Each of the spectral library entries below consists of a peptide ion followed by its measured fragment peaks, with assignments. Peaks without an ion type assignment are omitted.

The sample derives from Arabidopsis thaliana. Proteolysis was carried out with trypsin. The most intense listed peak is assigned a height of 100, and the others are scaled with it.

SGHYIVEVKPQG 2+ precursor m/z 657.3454
186.086=6.9 "y2-H2O"
187.070=5.6 "y2-NH3"
204.098=11.3 "y2"
213.159=6.3 "int. IV"
226.118=29.7 "int. PQ"
228.170=13.0 "int. VK"
229.116=10.9 "int. VE"
254.123=5.5 "a3"
264.108=24.3 "b3-H2O"
282.118=97.7 "b3"
284.123=18.7 "y3-NH3"
301.151=100.0 "y3"
328.185=10.5 "int. VEV"
342.202=18.0 "int. IVE"
414.211=6.5 "int. HYI"
417.186=29.2 "a4"
429.245=27.8 "y4"
441.268=12.2 "int. IVEV"
445.180=69.7 "b4"
456.278=3.4 "int. VEVK"
505.263=14.4 "int. YIVE"
528.314=14.4 "y5"
530.270=10.2 "a5"
558.264=44.2 "b5"
585.316=15.9 "y10(2+)"
639.337=6.1 "y6-H2O"
756.415=41.4 "y7"
786.374=36.4 "b7"
869.504=28.2 "y8"
885.439=22.6 "b8"
1032.564=25.8 "y9"
Assignment confidence: 0.99

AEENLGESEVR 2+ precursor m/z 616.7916
173.093=28.4 "a2"
175.119=14.4 "y1"
187.071=7.1 "int. GE"
201.087=29.5 "b2"
244.093=9.8 "int. EN"
274.187=11.5 "y2"
490.263=25.3 "y4"
608.277=8.4 "parent-NH3(2+)"
676.327=100.0 "y6"
789.411=21.6 "y7"
903.454=29.3 "y8"
1032.493=29.4 "y9"
Assignment confidence: 0.99

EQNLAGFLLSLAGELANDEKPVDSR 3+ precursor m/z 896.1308
240.099=15.5 "b2-H2O"
258.107=19.2 "b2"
262.151=30.9 "y2"
354.139=47.5 "b3-H2O"
372.152=11.3 "b3"
467.225=27.7 "b4-H2O"
573.299=22.0 "y5"
701.393=16.1 "y6"
830.429=18.0 "y7"
850.913=12.3 "y16(2+)"
907.468=34.3 "y17(2+)"
964.014=31.3 "y18(2+)"
1066.052=100.0 "y20(2+)"
1243.628=12.1 "y11"
1429.676=19.5 "y13"
Assignment confidence: 0.99